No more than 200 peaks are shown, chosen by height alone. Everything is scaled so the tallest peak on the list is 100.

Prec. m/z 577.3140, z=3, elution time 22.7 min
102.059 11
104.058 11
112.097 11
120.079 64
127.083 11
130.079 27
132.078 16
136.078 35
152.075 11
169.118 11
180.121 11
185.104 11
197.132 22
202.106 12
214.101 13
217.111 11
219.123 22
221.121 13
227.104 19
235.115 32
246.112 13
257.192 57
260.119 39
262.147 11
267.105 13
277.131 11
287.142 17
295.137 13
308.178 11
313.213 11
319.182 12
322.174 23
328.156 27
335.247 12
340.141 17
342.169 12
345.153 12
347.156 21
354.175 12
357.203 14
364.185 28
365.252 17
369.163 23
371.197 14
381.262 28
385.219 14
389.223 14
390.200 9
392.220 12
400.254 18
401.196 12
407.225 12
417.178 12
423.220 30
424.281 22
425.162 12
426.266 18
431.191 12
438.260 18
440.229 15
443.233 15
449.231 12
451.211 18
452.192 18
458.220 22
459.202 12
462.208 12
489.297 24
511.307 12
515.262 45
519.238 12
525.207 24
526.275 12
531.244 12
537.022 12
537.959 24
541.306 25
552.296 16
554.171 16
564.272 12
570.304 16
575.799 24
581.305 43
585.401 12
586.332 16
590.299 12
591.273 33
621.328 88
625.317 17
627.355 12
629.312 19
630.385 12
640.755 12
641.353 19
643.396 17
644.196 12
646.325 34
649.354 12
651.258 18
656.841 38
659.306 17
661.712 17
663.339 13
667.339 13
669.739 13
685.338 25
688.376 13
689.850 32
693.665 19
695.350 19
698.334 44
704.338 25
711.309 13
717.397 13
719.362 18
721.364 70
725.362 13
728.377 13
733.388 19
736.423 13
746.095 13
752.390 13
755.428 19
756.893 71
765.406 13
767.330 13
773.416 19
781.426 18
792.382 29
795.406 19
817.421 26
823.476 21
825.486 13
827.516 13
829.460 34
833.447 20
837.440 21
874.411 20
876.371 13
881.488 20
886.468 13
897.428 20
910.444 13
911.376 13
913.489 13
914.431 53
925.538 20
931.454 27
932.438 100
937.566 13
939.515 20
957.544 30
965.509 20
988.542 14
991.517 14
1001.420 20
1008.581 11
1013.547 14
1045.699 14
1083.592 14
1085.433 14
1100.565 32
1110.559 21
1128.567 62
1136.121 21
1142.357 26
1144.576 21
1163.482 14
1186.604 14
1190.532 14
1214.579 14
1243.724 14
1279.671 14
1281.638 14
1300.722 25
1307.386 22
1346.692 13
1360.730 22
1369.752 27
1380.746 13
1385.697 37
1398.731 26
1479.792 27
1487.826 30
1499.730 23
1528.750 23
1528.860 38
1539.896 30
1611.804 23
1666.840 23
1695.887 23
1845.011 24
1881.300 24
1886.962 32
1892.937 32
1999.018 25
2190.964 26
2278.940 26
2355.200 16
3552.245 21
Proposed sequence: HPHFLNADPVLAEAVT-[Amidated]
ID confidence: 99%
Next best: none in contention
Modifications: amidation on the C-terminus
Theoretical neutral mass: 1728.8948 Da
Share of listed intensity explained: 21%
Backbone bonds with an ion: 11 of 15
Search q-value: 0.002
From protein: Scavenger receptor class B member 1 (SCARB1, Q8WTV0)
Measured neutral mass: 1728.920 Da
Residues the ladder does not order: H1-P2, H3-F4, L5-A7
Peaks accounted for: 120.079 (Imm-F), 217.111 (b2-H2O), 235.115 (b2), 260.119 (b4^2+), 354.175 (b3-H2O), 371.197 (internal-AEAV), 458.220 (b8-NH3^2+), 515.262 (b9^2+), 519.238 (b4), 621.328 (b11^2+), 656.841 (b12^2+), 721.364 (b13^2+), 728.377 (b6-H2O), 756.893 (b14^2+), 817.421 (b7), 913.489 (y9), 914.431 (b8-H2O), 932.438 (b8), 1100.565 (a10), 1110.559 (b10-H2O), 1128.567 (b10), 1611.804 (b15)

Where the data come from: Organism: Homo sapiens. Recorded for this sample: run type: fraction series; strain: IHW09023; material: HLA-homozygous B lymphoblastoid cells; medium: RPMI with 15% fetal bovine serum and sodium pyruvate; extract: HLA-DQ-bound peptides (SPVL3 antibody affinity eluate); fraction: RP-HPLC fraction 23. The samples were not digested with a protease. Measured on TripleTOF 5600.